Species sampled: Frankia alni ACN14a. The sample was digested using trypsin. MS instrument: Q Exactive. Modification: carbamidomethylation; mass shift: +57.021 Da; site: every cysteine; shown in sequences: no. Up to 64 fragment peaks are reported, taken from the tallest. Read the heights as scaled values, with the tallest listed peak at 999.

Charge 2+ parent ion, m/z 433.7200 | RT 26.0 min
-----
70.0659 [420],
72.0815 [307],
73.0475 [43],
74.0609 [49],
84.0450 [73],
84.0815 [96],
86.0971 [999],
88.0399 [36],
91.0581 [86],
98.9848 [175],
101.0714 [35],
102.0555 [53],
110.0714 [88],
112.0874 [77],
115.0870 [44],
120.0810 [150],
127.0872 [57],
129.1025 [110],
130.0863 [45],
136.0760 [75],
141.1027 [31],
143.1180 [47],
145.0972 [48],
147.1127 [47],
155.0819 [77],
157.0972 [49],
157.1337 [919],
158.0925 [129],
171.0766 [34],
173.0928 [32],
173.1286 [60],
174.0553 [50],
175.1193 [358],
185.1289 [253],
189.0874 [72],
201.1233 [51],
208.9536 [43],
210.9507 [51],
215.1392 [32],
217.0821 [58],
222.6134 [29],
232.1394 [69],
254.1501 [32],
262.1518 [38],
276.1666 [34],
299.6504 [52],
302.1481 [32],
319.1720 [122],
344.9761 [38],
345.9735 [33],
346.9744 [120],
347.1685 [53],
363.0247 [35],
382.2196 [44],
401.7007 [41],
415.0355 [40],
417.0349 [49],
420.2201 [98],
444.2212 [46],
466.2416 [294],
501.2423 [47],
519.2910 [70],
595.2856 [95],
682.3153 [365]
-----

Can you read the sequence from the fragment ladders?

Precursor: m/z 433.7200; charge: 2+; neutral mass: 865.425 Da.

y ladder (C-terminus first), start = water + proton (19.018):
y1 175.1193: +156.1015 = R
y2 262.1518: +87.0325 = S
y3 319.1720: +57.0202 = G
y4 466.2416: +147.0696 = F
y5 595.2856: +129.0440 = E
y6 682.3153: +87.0297 = S
The last y ion falls 184.12 short of MH+, which corresponds to a gap (could be A + L/I, in either order)

Reading, N- to C-terminus: <gap 184.12>SEFGSR (unresolved stretches are given as masses).

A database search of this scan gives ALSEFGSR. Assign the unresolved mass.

Gap 184.12 -> AL (184.121)
The whole peptide comes to 865.429 Da, against 865.425 measured.

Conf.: 0.99
Fragment annotation:
m/z 86.0971: Imm-L/I
m/z 157.1337: a2
m/z 682.3153: y6
m/z 175.1193: y1
m/z 466.2416: y4
m/z 185.1289: b2
m/z 120.0810: Imm-F
m/z 158.0925: y1-NH3
m/z 319.1720: y3
m/z 595.2856: y5
m/z 112.0874: Imm-R-NH3
m/z 84.0450: Imm-E-H2O
m/z 189.0874: internal-SE-CO
m/z 173.1286: internal-LS-CO
m/z 217.0821: internal-SE
m/z 102.0555: Imm-E
m/z 201.1233: internal-LS
m/z 262.1518: y2
m/z 254.1501: b3-H2O
m/z 302.1481: y3-NH3